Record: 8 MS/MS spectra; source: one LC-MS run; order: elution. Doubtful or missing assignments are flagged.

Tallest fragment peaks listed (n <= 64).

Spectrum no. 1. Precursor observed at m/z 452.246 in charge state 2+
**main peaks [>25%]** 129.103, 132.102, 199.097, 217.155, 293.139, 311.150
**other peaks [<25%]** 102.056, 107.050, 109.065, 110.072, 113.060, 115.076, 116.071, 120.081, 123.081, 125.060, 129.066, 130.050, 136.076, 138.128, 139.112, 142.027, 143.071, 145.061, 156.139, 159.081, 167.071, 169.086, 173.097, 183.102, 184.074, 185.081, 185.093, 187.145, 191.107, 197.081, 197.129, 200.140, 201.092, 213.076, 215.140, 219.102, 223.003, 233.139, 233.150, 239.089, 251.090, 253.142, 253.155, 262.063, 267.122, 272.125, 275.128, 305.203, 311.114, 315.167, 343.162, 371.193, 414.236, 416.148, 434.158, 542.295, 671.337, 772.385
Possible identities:
1. AKDVGAETL (confidence 85%)
Intensity explained: 15%
Cleavages seen: 6 of 8
Peak assignments: 132.102 (y1) | 233.150 (y2) | 200.140 (b2) | 315.167 (b3) | 414.236 (b4) | 542.295 (b6) | 671.337 (b7) | 772.385 (b8) | 215.140 (y2-18) | 102.056 (immonium E)

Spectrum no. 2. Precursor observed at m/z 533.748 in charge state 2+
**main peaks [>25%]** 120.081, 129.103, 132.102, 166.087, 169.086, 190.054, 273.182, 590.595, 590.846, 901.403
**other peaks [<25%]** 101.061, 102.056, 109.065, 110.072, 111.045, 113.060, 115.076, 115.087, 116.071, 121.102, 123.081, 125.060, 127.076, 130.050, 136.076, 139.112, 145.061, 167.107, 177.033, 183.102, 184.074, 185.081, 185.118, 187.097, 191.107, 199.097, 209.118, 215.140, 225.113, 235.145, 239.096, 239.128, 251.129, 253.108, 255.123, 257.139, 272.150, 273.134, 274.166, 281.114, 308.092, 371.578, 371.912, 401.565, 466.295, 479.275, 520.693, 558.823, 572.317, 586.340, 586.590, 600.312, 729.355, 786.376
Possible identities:
1. NDRTIEGDF (confidence 75%)
Peak assignments: 166.087 (y1) | 281.114 (y2) | 600.312 (b5) | 729.355 (b6) | 786.376 (b7) | 901.403 (b8) | 572.317 (a5) | 102.056 (immonium E) | 120.081 (immonium F)

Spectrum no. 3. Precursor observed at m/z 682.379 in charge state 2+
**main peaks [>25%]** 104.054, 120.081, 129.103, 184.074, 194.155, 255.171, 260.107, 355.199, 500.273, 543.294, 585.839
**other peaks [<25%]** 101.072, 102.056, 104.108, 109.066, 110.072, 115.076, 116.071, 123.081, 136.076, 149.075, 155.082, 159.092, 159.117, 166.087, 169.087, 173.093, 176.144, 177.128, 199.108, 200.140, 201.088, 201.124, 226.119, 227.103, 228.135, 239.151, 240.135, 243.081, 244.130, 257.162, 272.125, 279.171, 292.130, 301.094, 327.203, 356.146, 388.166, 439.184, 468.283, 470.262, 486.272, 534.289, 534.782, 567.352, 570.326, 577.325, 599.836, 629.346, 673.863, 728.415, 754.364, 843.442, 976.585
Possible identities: no confident match

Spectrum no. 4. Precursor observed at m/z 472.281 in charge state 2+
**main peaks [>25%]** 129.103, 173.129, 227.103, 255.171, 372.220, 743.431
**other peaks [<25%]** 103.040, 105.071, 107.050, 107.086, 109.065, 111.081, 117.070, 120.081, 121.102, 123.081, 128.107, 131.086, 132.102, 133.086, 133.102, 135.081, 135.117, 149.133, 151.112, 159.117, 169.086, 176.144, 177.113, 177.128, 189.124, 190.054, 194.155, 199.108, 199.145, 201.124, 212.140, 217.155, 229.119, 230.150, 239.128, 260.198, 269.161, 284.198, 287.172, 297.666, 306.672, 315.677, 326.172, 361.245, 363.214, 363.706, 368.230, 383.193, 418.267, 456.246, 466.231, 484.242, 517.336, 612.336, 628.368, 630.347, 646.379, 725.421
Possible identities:
1. SLPEVGTKL (confidence 99%)
Intensity explained: 60%
Cleavages seen: 7 of 8
Peak assignments: 132.102 (y1) | 260.198 (y2) | 361.245 (y3) | 418.267 (y4) | 517.336 (y5) | 646.379 (y6) | 743.431 (y7) | 372.220 (y7^2) | 201.124 (b2) | 628.368 (y6-18) | 725.421 (y7-18) | 363.214 (y7-18^2) | 363.706 (y7-17^2) | 173.129 (a2) | 199.108 (int(PE-28)) | 212.140 (int(TK-18)) | 227.103 (int(PE)) | 229.119 (int(EV)) | 230.150 (int(TK)) | 269.161 (int(GTK-18)) | 287.172 (int(GTK)) | 326.172 (int(PEV)) | 383.193 (int(PEVG)) | 484.242 (int(PEVGT)) | 612.336 (int(PEVGTK))

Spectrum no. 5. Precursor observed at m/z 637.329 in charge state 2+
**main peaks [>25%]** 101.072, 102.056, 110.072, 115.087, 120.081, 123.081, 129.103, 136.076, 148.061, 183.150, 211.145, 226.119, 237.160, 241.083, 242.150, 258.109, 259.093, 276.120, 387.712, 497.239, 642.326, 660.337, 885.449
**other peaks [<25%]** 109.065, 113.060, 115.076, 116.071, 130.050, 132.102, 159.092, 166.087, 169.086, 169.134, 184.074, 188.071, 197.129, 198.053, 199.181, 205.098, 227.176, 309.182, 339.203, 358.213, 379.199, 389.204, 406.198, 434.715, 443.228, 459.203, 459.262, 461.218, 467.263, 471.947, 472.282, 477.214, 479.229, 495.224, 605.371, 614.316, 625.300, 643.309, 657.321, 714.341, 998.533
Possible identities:
1. PLFTSNPQLQE (confidence 99%)
Intensity explained: 42%
Cleavages seen: 7 of 10
Peak assignments: 148.061 (y1) | 276.120 (y2) | 389.204 (y3) | 614.316 (y5) | 211.145 (b2) | 358.213 (b3) | 459.262 (b4) | 660.337 (b6) | 885.449 (b8) | 998.533 (b9) | 130.050 (y1-18) | 258.109 (y2-18) | 259.093 (y2-17) | 642.326 (b6-18) | 643.309 (b6-17) | 183.150 (a2) | 339.203 (int(PQL)) | 467.263 (int(PQLQ)) | 101.072 (immonium Q) | 102.056 (immonium E) | 120.081 (immonium F)

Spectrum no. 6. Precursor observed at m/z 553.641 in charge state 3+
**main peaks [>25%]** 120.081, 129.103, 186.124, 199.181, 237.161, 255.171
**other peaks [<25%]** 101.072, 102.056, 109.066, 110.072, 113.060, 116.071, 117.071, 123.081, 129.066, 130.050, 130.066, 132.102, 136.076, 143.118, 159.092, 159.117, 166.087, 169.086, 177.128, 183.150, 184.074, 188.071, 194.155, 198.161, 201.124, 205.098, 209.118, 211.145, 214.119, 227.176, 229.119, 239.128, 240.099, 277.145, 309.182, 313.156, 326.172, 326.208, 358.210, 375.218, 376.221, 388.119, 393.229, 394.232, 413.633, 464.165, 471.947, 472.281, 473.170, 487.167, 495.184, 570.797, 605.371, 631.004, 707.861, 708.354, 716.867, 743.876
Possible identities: none found

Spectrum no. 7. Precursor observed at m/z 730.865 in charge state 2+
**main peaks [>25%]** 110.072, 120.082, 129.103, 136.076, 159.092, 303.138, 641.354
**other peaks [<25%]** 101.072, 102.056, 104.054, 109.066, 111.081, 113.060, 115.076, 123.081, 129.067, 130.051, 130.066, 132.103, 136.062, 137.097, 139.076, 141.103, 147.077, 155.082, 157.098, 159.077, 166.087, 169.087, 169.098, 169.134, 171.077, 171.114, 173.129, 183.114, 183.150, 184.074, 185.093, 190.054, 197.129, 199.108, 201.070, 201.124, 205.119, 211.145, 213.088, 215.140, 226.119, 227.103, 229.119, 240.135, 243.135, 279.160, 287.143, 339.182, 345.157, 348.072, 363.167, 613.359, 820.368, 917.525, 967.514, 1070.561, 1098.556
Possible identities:
1. ARNWIPTAGMWGT (confidence 75%)
Peak assignments: 363.167 (y3) | 820.368 (y8) | 641.354 (b5) | 967.514 (b9) | 1098.556 (b10) | 102.056 (y1-18) | 159.077 (y2-18) | 345.157 (y3-18) | 613.359 (a5) | 1070.561 (a10) | 104.054 (immonium M) | 159.092 (immonium W)

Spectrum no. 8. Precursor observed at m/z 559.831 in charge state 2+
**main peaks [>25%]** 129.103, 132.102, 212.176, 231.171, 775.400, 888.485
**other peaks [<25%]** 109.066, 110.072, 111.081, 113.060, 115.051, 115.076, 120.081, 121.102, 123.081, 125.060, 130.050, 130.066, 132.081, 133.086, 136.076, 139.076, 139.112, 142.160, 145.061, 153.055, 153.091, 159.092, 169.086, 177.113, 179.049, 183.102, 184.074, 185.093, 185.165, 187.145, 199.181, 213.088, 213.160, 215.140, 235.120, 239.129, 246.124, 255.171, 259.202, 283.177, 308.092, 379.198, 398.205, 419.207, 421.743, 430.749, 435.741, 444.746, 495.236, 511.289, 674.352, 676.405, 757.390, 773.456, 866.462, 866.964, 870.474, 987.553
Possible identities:
1. DPGKLYTLVL (confidence 98%)
Intensity explained: 36%
Cleavages seen: 7 of 9
Peak assignments: 132.102 (y1) | 231.171 (y2) | 213.088 (b2) | 398.205 (b4) | 511.289 (b5) | 674.352 (b6) | 775.400 (b7) | 888.485 (b8) | 444.746 (b8^2) | 987.553 (b9) | 213.160 (y2-18) | 757.390 (b7-18) | 379.198 (b7-18^2) | 870.474 (b8-18) | 435.741 (b8-18^2) | 185.093 (a2) | 283.177 (int(PGK)) | 136.076 (immonium Y)

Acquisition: The sample derives from Mus musculus. Peptidome map of seven metabolically active mouse tissues (liver, muscle, ileum, brain, pancreas, epididymal and subcutaneous fat) from four diabetes-research mouse groups: leptin receptor-deficient db/db versus db/+ on C57BL/KS, and C57BL/6J on low-fat versus high-fat diet, with 12 animals per group. The data were used to train a machine learning model that ranks candidate bioactive peptides, some of which were then tested for function. Sample details: material: brain; strain: C57BL/KS; genotype: Lepr db/+; health: lean control; time: age 15 weeks. The samples were not digested with a protease. Fragmentation | HCD.